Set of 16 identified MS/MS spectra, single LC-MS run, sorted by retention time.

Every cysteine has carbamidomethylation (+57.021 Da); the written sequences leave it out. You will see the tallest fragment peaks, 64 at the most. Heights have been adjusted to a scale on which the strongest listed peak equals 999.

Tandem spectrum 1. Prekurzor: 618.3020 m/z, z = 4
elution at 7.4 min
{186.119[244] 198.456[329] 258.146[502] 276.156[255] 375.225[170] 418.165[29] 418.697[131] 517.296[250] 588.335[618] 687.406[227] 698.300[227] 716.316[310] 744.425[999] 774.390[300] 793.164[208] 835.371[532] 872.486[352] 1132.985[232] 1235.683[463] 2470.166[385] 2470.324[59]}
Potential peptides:
1) EGGKGASEHAGGSSKEEQGVAAAVEK | 90%
Bonds covered: 8 of 25; Organism: Sordaria macrospora; Order not shown by the fragments: E1-E8, H9-E17, E25-K26
Matched peaks: y2-H2O (258.146) | y2 (276.156) | y3 (375.225) | y5 (517.296) | y6 (588.335) | y7 (687.406) | b8-H2O (698.300) | b8 (716.316) | y8 (744.425) | b9-H2O (835.371) | y9 (872.486) | parent (2470.166)

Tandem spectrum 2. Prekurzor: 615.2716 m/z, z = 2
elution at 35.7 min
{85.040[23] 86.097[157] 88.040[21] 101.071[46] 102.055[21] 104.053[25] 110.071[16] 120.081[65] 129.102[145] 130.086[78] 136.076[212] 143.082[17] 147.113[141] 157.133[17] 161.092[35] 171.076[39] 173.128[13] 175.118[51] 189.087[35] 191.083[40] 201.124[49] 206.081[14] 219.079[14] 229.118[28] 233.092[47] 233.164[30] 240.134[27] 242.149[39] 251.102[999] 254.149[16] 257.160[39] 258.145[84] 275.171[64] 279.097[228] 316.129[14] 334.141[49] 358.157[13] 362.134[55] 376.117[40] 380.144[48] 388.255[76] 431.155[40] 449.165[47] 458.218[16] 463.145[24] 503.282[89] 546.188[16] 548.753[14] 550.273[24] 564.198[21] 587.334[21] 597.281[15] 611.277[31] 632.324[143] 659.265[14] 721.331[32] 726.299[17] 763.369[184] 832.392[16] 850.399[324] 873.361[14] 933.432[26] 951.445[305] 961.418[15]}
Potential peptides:
1) DYTSMEDLQK | 99%
Bonds covered: 8 of 9; Organism: Sordaria macrospora; Order not shown by the fragments: D1-Y2
Matched peaks: Imm-L/I (86.097) | a1 (88.040) | Imm-Q (101.071) | Imm-E (102.055) | Imm-M (104.053) | y1-H2O (129.102) | y1-NH3 (130.086) | Imm-Y (136.076) | y1 (147.113) | TS-CO internal (161.092) | TS-H2O internal (171.076) | TS internal (189.087) | DL-CO internal (201.124) | SM internal (219.079) | DL internal (229.118) | LQ internal (242.149) | a2 (251.102) | y2-H2O (257.160) | y2-NH3 (258.145) | y2 (275.171) | b2 (279.097) | b3-H2O (362.134) | MED internal (376.117) | b3 (380.144) | y3 (388.255) | b4-H2O (449.165) | y4 (503.282) | y9-H2O^2 (548.753) | y5 (632.324) | y6 (763.369) | y7-H2O (832.392) | y7 (850.399) | y8-H2O (933.432) | y8 (951.445)

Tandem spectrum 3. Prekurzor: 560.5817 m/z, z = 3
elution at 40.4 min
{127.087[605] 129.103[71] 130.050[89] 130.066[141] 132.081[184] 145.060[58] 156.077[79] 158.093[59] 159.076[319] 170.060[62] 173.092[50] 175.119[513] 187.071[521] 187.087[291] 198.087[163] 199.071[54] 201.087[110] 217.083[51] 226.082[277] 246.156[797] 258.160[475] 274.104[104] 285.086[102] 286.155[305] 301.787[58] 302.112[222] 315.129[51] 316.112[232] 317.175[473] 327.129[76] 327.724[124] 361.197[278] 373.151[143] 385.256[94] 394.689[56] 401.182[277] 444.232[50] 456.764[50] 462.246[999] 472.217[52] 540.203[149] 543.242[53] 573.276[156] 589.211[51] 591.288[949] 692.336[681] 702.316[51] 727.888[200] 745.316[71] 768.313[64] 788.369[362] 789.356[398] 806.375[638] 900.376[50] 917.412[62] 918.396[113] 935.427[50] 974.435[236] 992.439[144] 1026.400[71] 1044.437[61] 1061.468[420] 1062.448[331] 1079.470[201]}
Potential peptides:
1) VWDAESGENTETWR | 99%
Bonds covered: 12 of 13; Organism: Sordaria macrospora; Order not shown by the fragments: V1-W2
Matched peaks: SG internal (145.060) | y1-NH3 (158.093) | DA-CO internal (159.076) | AE-CO internal (173.092) | y1 (175.119) | DA internal (187.071) | ES-H2O internal (199.071) | AE internal (201.087) | ES internal (217.083) | a2 (258.160) | ESG internal (274.104) | b2 (286.155) | WD internal (302.112) | DAE internal (316.112) | y2 (361.197) | WDA internal (373.151) | y6-H2O^2 (394.689) | b3 (401.182) | y3-H2O (444.232) | y3 (462.246) | b4 (472.217) | y4-H2O (573.276) | y4 (591.288) | y5 (692.336) | b7 (745.316) | y6-H2O (788.369) | y6-NH3 (789.356) | y6 (806.375) | y7-H2O (917.412) | y7-NH3 (918.396) | y7 (935.427) | y8-H2O (974.435) | y8 (992.439) | y9-H2O (1061.468) | y9-NH3 (1062.448) | y9 (1079.470)

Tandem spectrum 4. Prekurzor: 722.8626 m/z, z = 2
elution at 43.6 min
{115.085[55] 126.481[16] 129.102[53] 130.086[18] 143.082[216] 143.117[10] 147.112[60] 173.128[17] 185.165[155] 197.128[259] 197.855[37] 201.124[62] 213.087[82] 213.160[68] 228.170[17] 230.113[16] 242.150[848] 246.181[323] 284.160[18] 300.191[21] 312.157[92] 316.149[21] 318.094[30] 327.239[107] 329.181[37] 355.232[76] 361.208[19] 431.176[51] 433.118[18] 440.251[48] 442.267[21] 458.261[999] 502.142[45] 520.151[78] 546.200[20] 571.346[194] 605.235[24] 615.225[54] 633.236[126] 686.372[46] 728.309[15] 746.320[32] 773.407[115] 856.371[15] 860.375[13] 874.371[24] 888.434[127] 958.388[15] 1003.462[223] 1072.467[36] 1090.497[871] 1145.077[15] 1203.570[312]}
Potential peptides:
1) AAVISDDSDIPDVK | 99%
Bonds covered: 12 of 13; Organism: Sordaria macrospora; Order not shown by the fragments: none
Matched peaks: a2 (115.085) | y1-H2O (129.102) | y1-NH3 (130.086) | b2 (143.082) | y1 (147.112) | IS-CO internal (173.128) | VI-CO internal (185.165) | IS internal (201.124) | PD internal (213.087) | VI internal (213.160) | y2-H2O (228.170) | b3 (242.150) | y2 (246.181) | VIS internal (300.191) | PDV internal (312.157) | ISD internal (316.149) | SDD internal (318.094) | a4 (327.239) | b4 (355.232) | y3 (361.208) | ISDD internal (431.176) | DDSD internal (433.118) | y4-H2O (440.251) | b5 (442.267) | y4 (458.261) | y5 (571.346) | y6 (686.372) | y7 (773.407) | b9-H2O (856.371) | b9 (874.371) | y8 (888.434) | y9 (1003.462) | y10-H2O (1072.467) | y10 (1090.497) | y11 (1203.570)

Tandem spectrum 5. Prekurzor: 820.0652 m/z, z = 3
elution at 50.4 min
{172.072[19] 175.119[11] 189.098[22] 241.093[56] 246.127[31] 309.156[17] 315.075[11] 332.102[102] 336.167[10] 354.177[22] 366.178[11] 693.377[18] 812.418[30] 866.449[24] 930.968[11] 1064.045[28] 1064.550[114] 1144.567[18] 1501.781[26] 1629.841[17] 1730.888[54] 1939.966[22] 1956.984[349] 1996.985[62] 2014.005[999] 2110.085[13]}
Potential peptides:
1) GNCIGPETQSFWLRPHAQGFR | 90%
Bonds covered: 9 of 20; Organism: Sordaria macrospora; Order not shown by the fragments: G1-N2, P6-E7, S10-R14, P15-F20
Matched peaks: b2 (172.072) | y1 (175.119) | b3-NH3 (315.075) | b3 (332.102) | y7 (812.418) | y18^2 (1064.045) | y12 (1501.781) | y13 (1629.841) | y14 (1730.888) | y16-NH3 (1939.966) | y16 (1956.984) | y17-NH3 (1996.985) | y17 (2014.005)

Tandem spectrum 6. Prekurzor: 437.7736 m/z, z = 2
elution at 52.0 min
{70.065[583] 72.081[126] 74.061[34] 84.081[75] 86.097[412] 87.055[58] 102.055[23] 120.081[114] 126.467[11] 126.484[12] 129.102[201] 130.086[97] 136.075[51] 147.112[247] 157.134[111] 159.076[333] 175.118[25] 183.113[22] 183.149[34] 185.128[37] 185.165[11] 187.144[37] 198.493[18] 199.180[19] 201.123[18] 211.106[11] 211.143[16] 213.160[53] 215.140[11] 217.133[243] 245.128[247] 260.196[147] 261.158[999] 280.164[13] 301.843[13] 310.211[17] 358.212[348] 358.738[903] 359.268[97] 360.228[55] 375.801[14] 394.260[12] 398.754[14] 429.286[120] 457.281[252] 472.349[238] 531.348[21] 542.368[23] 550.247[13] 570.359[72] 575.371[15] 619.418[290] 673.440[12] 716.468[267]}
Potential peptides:
1) SAPFLVLK | 99%
Bonds covered: 7 of 7; Organism: Sordaria macrospora; Order not shown by the fragments: none
Matched peaks: Imm-P (70.065) | Imm-V (72.081) | Imm-K-NH3 (84.081) | Imm-L/I (86.097) | Imm-F (120.081) | y1-H2O (129.102) | y1-NH3 (130.086) | y1 (147.112) | b2 (159.076) | LV-CO internal (185.165) | LV internal (213.160) | PF-CO internal (217.133) | PF internal (245.128) | y2 (260.196) | FL internal (261.158) | y5^2 (310.211) | PFL internal (358.212) | y6^2 (358.738) | y3 (359.268) | FLV internal (360.228) | y7^2 (394.260) | PFLV internal (457.281) | y4 (472.349) | y5 (619.418) | y6 (716.468)

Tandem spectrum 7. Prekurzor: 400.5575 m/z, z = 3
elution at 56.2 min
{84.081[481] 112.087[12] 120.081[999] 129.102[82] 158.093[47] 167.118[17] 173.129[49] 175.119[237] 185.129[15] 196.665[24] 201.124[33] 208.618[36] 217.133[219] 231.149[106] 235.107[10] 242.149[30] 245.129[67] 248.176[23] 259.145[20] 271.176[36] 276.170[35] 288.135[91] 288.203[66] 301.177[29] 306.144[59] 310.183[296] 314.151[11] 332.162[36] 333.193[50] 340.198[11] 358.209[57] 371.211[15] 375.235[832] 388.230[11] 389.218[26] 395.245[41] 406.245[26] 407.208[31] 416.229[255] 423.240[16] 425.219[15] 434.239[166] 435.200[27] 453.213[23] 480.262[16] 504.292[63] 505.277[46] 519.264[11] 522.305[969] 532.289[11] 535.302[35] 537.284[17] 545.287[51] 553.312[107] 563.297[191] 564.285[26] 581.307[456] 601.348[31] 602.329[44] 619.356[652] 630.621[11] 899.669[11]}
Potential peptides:
1) KFGTFPFSLR | 99%
Bonds covered: 8 of 9; Organism: Sordaria macrospora; Order not shown by the fragments: K1-F2
Matched peaks: Imm-K-NH3 (84.081) | Imm-R-NH3 (112.087) | Imm-F (120.081) | y1-NH3 (158.093) | SL-CO internal (173.129) | y1 (175.119) | SL internal (201.124) | b4-H2O^2 (208.618) | FP-CO internal (217.133) | FS internal (235.107) | FP internal (245.129) | a2 (248.176) | b2-NH3 (259.145) | y2-NH3 (271.176) | b2 (276.170) | FGT-H2O internal (288.135) | y2 (288.203) | y5-H2O^2 (301.177) | FGT internal (306.144) | y5^2 (310.183) | PFS-H2O internal (314.151) | PFS internal (332.162) | b3 (333.193) | y3-NH3 (358.209) | y3 (375.235) | a4 (406.245) | b4-H2O (416.229) | b4 (434.239) | FGTF internal (453.213) | y4-H2O (504.292) | y4-NH3 (505.277) | y4 (522.305) | a5 (553.312) | b5-H2O (563.297) | b5-NH3 (564.285) | b5 (581.307) | y5-H2O (601.348) | y5-NH3 (602.329) | y5 (619.356)

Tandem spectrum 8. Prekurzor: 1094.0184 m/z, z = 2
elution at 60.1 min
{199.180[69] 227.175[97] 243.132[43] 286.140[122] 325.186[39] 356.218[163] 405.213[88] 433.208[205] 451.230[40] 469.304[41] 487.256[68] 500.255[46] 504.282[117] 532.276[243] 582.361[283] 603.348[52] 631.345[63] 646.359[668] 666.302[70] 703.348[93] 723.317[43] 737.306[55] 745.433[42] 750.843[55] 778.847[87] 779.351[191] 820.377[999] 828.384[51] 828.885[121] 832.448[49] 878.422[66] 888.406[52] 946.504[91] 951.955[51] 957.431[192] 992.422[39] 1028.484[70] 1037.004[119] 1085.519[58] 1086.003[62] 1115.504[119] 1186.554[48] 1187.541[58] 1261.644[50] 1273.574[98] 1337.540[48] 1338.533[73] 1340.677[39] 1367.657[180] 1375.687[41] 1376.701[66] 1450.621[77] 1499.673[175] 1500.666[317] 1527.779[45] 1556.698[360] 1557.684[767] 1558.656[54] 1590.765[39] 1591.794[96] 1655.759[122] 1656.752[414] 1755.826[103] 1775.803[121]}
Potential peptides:
1) NGLFVVGPESASAHPGPACYR isolated at M+1 | 90%
Bonds covered: 11 of 20; Order not shown by the fragments: N1-V5, P8-E9, P17-R21
Matched peaks: y5 (666.302) | y6 (723.317) | y15^2 (778.847) | y15^2 13C (779.351) | y7 (820.377) | y16^2 (828.384) | y16^2 13C (828.885) | y8 (957.431) | y9 (1028.484) | y10 (1115.504) | y11 (1186.554) | y12 (1273.574) | y14 (1499.673) | y14 13C (1500.666) | y15 (1556.698) | y16 (1655.759) | y16 13C (1656.752)
Likely also present: LIELQSQNSDINSVPAM[Oxidation]ALK/2 at m/z 1094.07, with b2 (227.175) | b3 (356.218) | b4 (469.304) | y6 (646.359) | y7 (745.433) | y9 (946.504) | y12 (1261.644) | y13 (1375.687)

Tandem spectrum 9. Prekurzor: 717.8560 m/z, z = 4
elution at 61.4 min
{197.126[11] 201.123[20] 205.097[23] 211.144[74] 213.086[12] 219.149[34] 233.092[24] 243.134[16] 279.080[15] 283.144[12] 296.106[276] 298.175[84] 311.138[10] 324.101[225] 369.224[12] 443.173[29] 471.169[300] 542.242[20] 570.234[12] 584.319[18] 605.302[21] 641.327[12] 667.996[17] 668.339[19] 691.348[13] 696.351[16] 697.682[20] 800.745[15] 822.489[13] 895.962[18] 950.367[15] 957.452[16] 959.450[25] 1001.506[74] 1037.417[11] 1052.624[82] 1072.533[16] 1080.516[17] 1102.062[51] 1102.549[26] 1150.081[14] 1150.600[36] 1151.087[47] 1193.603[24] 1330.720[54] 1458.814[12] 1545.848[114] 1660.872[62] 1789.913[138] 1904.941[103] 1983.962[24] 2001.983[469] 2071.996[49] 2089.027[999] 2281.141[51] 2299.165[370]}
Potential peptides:
1) CYFVPISPDEDSKYDVNPAIINRR | 99%
Bonds covered: 12 of 23; Organism: Sordaria macrospora; Order not shown by the fragments: C1-Y2, P5-I6, Y14-D15, V16-R24
Matched peaks: IS internal (201.123) | PI internal (211.144) | PD internal (213.086) | YF-CO internal (283.144) | a2 (296.106) | PIS internal (298.175) | YF internal (311.138) | b2 (324.101) | a3 (443.173) | b3 (471.169) | a4 (542.242) | b4 (570.234) | y7-NH3 (822.489) | y17^2 (1001.506) | y9 (1052.624) | y20^2 (1150.081) | y11 (1330.720) | y12 (1458.814) | y13 (1545.848) | y14 (1660.872) | y15 (1789.913) | y16 (1904.941) | y17 (2001.983) | y18-NH3 (2071.996) | y18 (2089.027) | y20-H2O (2281.141) | y20 (2299.165)

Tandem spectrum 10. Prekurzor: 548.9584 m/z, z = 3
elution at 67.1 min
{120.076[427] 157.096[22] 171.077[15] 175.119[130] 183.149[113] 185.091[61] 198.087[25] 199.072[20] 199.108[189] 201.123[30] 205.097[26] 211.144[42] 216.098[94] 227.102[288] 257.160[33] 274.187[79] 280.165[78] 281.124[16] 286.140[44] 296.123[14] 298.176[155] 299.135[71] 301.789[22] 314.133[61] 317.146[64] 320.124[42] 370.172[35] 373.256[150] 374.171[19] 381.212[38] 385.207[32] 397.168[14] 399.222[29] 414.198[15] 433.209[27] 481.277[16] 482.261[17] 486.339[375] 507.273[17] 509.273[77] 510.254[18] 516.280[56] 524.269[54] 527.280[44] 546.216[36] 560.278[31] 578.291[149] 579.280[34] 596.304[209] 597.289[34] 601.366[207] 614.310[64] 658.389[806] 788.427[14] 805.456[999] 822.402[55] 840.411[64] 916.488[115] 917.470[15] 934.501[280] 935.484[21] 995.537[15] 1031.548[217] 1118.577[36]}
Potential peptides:
1) QSTPISPEFGDLVVR | 99%
Bonds covered: 13 of 14; Organism: Sordaria macrospora; Order not shown by the fragments: Q1-S2
Matched peaks: SP-CO internal (157.096) | y1 (175.119) | PI-CO internal (183.149) | SP internal (185.091) | b2-H2O (198.087) | b2-NH3 (199.072) | TP internal (199.108) | IS internal (201.123) | FG internal (205.097) | PI internal (211.144) | b2 (216.098) | PE internal (227.102) | y2-NH3 (257.160) | y2 (274.187) | PIS-H2O internal (280.165) | STP internal (286.140) | SPE-H2O internal (296.123) | PIS internal (298.176) | b3-H2O (299.135) | SPE internal (314.133) | b3 (317.146) | FGD internal (320.124) | y3 (373.256) | PEF internal (374.171) | GDLV internal (385.207) | b4-NH3 (397.168) | STPI internal (399.222) | b4 (414.198) | FGDL internal (433.209) | y4 (486.339) | y9-H2O^2 (507.273) | b5-H2O (509.273) | b5-NH3 (510.254) | y9^2 (516.280) | PISPE internal (524.269) | b5 (527.280) | PEFGD internal (546.216) | b6-H2O (596.304) | b6-NH3 (597.289) | y5 (601.366) | b6 (614.310) | y6 (658.389) | y7-NH3 (788.427) | y7 (805.456) | b8-H2O (822.402) | b8 (840.411) | y8-H2O (916.488) | y8-NH3 (917.470) | y8 (934.501) | y9 (1031.548) | y10 (1118.577)

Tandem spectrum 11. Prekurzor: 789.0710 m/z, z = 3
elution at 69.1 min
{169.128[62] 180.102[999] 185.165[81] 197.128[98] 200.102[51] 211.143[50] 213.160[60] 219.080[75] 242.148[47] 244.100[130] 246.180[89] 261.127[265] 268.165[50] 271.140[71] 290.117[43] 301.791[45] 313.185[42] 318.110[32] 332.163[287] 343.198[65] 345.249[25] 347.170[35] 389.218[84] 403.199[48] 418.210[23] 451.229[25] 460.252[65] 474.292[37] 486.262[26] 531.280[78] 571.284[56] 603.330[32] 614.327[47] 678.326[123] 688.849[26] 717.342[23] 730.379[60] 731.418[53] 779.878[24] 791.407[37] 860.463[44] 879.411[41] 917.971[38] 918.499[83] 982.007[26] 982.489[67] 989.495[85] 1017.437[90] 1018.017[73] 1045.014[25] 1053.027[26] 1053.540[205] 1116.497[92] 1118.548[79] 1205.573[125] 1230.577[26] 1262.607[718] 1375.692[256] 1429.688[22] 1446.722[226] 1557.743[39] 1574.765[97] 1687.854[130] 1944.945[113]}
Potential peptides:
1) LM[Oxidation]AAQFLQALGSEEEKEEVVK | 99%
Bonds covered: 18 of 20; Organism: Sordaria macrospora; Order not shown by the fragments: L1-M2, V20-K21
Matched peaks: b2-CH4SO (197.128) | AQ internal (200.102) | M[Oxidation]A internal (219.080) | LQ internal (242.148) | y2 (246.180) | b2 (261.127) | b3-CH4SO (268.165) | AAQ internal (271.140) | M[Oxidation]AA internal (290.117) | LQA internal (313.185) | b3 (332.163) | y3 (345.249) | AQF internal (347.170) | QFL internal (389.218) | b4 (403.199) | AQFL internal (460.252) | y4 (474.292) | y8-H2O^2 (486.262) | y5 (603.330) | b6-CH4SO (614.327) | b6 (678.326) | y6 (731.418) | b7 (791.407) | y7 (860.463) | y16^2 (917.971) | y17^2 (982.007) | y8 (989.495) | y19^2 (1053.027) | y9 (1118.548) | y10 (1205.573) | y11 (1262.607) | y12 (1375.692) | y13-NH3 (1429.688) | y13 (1446.722) | y14-NH3 (1557.743) | y14 (1574.765) | y15 (1687.854) | y17-H2O (1944.945)

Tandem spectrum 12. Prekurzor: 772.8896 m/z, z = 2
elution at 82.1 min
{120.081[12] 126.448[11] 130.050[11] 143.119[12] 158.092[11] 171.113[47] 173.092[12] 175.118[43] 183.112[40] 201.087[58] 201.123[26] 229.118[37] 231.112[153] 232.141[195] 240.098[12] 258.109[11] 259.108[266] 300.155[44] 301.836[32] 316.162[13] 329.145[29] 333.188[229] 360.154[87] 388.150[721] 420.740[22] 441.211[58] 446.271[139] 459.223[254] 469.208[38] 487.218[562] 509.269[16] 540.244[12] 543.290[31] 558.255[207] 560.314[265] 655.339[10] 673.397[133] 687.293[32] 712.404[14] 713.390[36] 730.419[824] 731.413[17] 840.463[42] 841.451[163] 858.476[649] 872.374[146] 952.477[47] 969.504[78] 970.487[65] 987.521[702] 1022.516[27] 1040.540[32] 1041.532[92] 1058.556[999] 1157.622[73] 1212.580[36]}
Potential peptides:
1) [Gln->pyro-Glu]-QFEVAEQGLNLTGR | 99%
Bonds covered: 12 of 13; Organism: Sordaria macrospora; Order not shown by the fragments: Q1-F2
Matched peaks: Imm-F (120.081) | VA-CO internal (143.119) | y1-NH3 (158.092) | VA internal (171.113) | AE-CO internal (173.092) | y1 (175.118) | AE internal (201.087) | EV-CO internal (201.123) | EV internal (229.118) | a2 (231.112) | y2 (232.141) | EQ-H2O internal (240.098) | EQ internal (258.109) | b2 (259.108) | EVA internal (300.155) | y3-NH3 (316.162) | AEQ internal (329.145) | y3 (333.188) | a3 (360.154) | b3 (388.150) | y8-H2O^2 (420.740) | y4 (446.271) | a4 (459.223) | b4-H2O (469.208) | b4 (487.218) | b5-H2O (540.244) | y5-NH3 (543.290) | b5 (558.255) | y5 (560.314) | y6 (673.397) | b6 (687.293) | y7-H2O (712.404) | y7-NH3 (713.390) | y7 (730.419) | y8-H2O (840.463) | y8-NH3 (841.451) | y8 (858.476) | b8 (872.374) | y9-H2O (969.504) | y9-NH3 (970.487) | y9 (987.521) | y10-H2O (1040.540) | y10-NH3 (1041.532) | y10 (1058.556) | y11 (1157.622) | b11 (1212.580)

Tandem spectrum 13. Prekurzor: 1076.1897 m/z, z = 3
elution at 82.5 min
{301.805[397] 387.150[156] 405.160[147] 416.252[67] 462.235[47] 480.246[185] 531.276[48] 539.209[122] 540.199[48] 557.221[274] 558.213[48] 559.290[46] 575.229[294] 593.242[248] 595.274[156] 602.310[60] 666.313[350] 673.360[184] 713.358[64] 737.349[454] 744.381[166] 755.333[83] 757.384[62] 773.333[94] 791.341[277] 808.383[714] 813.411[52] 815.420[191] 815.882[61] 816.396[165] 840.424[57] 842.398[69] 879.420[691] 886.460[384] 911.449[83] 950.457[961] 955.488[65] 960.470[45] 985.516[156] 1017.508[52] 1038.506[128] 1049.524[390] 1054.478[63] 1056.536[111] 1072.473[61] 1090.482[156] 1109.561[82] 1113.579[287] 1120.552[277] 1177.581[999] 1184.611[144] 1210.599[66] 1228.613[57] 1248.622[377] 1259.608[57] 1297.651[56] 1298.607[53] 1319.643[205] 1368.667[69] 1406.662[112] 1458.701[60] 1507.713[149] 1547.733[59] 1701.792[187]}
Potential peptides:
1) STSESTPTPTTPAFAATATSAAGAVAAAAADM[Oxidation]SVK | 99%
Bonds covered: 18 of 34; Organism: Sordaria macrospora; Order not shown by the fragments: S1-E4, S5-T6, P7-T8, P9-T11, P12-F14, T17-S20, M32-K35
Matched peaks: b4-H2O (387.150) | b4 (405.160) | y4-H2O (462.235) | y4 (480.246) | y5-CH4SO (531.276) | b6-H2O (575.229) | b6 (593.242) | y5 (595.274) | y6-CH4SO (602.310) | y6 (666.313) | y7 (737.349) | y8-CH4SO (744.381) | b8-H2O (773.333) | b8 (791.341) | y8 (808.383) | y9-CH4SO (815.420) | y19^2 (840.424) | y9 (879.420) | y10-CH4SO (886.460) | y21^2 (911.449) | y10 (950.457) | y11 (1049.524) | b11-H2O (1072.473) | b11 (1090.482) | y13-CH4SO (1113.579) | y12 (1120.552) | y13 (1177.581) | y14 (1248.622) | y15 (1319.643) | b16 (1547.733) | b18-H2O (1701.792)

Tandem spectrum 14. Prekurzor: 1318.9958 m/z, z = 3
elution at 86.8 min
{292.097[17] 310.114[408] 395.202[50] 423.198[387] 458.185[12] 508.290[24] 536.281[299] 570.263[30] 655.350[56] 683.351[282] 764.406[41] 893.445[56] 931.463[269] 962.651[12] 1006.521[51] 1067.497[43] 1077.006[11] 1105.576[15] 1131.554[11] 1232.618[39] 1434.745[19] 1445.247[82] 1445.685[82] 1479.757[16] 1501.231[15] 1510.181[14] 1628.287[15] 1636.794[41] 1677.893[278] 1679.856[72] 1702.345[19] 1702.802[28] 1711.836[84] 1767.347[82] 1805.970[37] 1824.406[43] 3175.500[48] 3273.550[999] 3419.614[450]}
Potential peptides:
1) DGHIIFPSAEPAAEEAGAEQEKPFSQLVIENALGYAR | 90%
Bonds covered: 11 of 36; Organism: Sordaria macrospora; Order not shown by the fragments: D1-H3, S8-E10, P11-E21, P23-V28, N31-R37
Matched peaks: b3 (310.114) | a4 (395.202) | b4 (423.198) | AEQE internal (458.185) | b5 (536.281) | a6 (655.350) | b6 (683.351) | y7 (764.406) | y8 (893.445) | y9 (1006.521) | b10 (1067.497) | y31-NH3^2 (1628.287) | y31^2 (1636.794) | y15 (1677.893) | y16 (1805.970) | y30 (3175.500) | y32 (3419.614)

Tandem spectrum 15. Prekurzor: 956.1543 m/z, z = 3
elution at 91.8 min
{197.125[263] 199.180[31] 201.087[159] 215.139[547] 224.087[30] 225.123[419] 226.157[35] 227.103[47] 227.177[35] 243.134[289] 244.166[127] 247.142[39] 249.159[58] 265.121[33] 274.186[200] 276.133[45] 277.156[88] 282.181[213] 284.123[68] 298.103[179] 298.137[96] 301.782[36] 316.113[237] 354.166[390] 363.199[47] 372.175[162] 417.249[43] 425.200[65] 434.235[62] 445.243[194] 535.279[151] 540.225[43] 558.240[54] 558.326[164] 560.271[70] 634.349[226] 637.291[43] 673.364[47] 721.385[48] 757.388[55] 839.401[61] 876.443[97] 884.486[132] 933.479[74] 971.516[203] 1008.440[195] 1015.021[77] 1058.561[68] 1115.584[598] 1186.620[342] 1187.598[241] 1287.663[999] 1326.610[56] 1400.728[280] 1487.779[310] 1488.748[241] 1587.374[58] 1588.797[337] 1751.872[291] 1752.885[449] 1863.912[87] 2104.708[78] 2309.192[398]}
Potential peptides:
1) ELEADPALYIYTSLTAGSSHIVTATSR | 99%
Bonds covered: 18 of 26; Organism: Sordaria macrospora; Order not shown by the fragments: E1-L2, A4-D5, P6-L8, Y9-I10, H20-I21, T25-R27
Matched peaks: EA internal (201.087) | a2 (215.139) | b2-H2O (225.123) | b2 (243.134) | LY-CO internal (249.159) | LY internal (277.156) | PAL internal (282.181) | ADP internal (284.123) | EAD-H2O internal (298.103) | EAD internal (316.113) | b3-H2O (354.166) | y3 (363.199) | b3 (372.175) | b4-H2O (425.200) | y4 (434.235) | PALY internal (445.243) | y5 (535.279) | b5-H2O (540.225) | b5 (558.240) | PALYI internal (558.326) | y6 (634.349) | b6-H2O (637.291) | PALYIY internal (721.385) | b8 (839.401) | y17^2 (876.443) | y8 (884.486) | y9 (971.516) | y10 (1058.561) | b10 (1115.584) | y12 (1186.620) | y13 (1287.663) | y14 (1400.728) | y15 (1487.779) | y16 (1588.797) | b16 (1751.872) | b16 13C (1752.885) | y22 (2309.192)

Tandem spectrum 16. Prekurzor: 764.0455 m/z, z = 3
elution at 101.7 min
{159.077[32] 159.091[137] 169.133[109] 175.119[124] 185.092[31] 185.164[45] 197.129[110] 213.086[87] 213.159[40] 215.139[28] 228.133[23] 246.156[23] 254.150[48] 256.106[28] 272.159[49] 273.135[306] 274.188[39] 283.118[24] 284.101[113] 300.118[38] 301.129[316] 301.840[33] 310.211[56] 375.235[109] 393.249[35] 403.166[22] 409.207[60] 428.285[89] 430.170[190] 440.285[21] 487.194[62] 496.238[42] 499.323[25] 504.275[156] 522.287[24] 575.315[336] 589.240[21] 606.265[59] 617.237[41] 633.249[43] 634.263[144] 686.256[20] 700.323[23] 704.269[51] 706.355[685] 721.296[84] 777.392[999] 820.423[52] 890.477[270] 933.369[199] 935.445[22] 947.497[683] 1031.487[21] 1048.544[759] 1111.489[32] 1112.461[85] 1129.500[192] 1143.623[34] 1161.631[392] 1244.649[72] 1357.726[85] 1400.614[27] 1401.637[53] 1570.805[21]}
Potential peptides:
1) NWEGFSPDPVLTGIAMAETVR | 99%
Bonds covered: 17 of 20; Organism: Sordaria macrospora; Order not shown by the fragments: N1-W2, P7-D8, P9-V10
Matched peaks: TG internal (159.077) | Imm-W (159.091) | PV-CO internal (169.133) | y1 (175.119) | SP internal (185.092) | VL-CO internal (185.164) | PV internal (197.129) | PD internal (213.086) | VL internal (213.159) | LT internal (215.139) | LTG-H2O internal (254.150) | LTG internal (272.159) | a2 (273.135) | y2 (274.188) | b2-H2O (283.118) | b2-NH3 (284.101) | SPD internal (300.118) | b2 (301.129) | PVL internal (310.211) | y3 (375.235) | AMAE internal (403.166) | PDPV internal (409.207) | b3 (430.170) | b4 (487.194) | y4 (504.275) | y5 (575.315) | a5 (606.265) | b5-NH3 (617.237) | b5 (634.263) | b6-NH3 (704.269) | y6 (706.355) | b6 (721.296) | y7 (777.392) | y16-NH3^2 (820.423) | y8 (890.477) | b8 (933.369) | y9 (947.497) | y10 (1048.544) | b10-H2O (1111.489) | b10-NH3 (1112.461) | b10 (1129.500) | y11-H2O (1143.623) | y11 (1161.631)

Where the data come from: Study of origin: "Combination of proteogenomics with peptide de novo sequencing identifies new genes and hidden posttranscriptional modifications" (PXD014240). Source species: Sordaria macrospora. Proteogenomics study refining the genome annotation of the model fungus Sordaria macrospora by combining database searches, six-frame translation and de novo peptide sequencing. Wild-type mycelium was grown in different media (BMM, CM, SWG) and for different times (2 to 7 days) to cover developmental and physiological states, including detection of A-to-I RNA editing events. The sample: strain: R19027 (wild type); genotype: wild type; genome: PRJNA391581; material: mycelium; time: 7 days; medium: BMM liquid medium; method: trypsin digestion, pH 8. Protease: trypsin.